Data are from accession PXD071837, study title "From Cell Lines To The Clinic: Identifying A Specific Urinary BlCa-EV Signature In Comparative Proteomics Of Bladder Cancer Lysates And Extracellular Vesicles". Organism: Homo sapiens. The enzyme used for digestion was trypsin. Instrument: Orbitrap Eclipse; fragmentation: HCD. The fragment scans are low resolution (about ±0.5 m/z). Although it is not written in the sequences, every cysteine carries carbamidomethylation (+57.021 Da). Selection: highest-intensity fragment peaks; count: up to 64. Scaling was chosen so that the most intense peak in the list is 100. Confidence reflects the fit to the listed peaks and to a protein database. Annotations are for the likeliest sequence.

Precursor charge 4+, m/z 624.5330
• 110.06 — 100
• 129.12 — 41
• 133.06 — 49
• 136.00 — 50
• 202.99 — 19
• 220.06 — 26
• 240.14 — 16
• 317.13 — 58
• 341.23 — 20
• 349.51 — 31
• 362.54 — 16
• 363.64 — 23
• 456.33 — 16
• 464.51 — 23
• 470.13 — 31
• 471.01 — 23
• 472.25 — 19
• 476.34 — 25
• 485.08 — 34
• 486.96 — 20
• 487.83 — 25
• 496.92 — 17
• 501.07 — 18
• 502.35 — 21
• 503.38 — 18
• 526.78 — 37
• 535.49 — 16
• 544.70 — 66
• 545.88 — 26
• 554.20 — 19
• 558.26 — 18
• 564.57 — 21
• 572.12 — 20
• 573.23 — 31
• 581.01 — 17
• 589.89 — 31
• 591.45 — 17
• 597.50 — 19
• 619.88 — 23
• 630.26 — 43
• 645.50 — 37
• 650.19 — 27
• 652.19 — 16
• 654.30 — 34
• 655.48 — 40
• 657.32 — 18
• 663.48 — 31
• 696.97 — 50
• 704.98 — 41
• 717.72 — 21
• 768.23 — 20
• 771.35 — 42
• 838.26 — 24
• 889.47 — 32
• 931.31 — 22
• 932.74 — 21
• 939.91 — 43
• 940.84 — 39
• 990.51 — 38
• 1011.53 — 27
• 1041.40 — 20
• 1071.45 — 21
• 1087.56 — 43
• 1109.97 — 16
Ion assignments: y1 +N 133.06, y2 +S 220.06, y3 +P 317.13, y8 889.47, y9 +T 990.51, y10 +P 1087.56, b4 502.35, b6^2 +SH 363.64, b9 +TTL 1041.40, b10^2 +H 589.89, b11^2 +E 654.30, b12^2 +T 704.98, b17^2 939.91, b2-H2O 240.14, b11-H2O^2 645.50, H immonium 110.06, Y immonium 136.00
First choice: KEEDSHTTLHETPTTGNHYPSN
Reliability: 99%
Modifications: none | Molecular formula: C104H155N31O41 | Intensity explained: 36% | Bonds covered: 12 of 21 | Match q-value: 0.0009 | Source protein: Phospholipid phosphatase 1 (PLPP1, O14494) | Protein positions: 260-281 | Protein's organism: Homo sapiens | Residues the ladder does not order: K1-D4, S5-H6, T7-L9, T15-N17, H18-Y19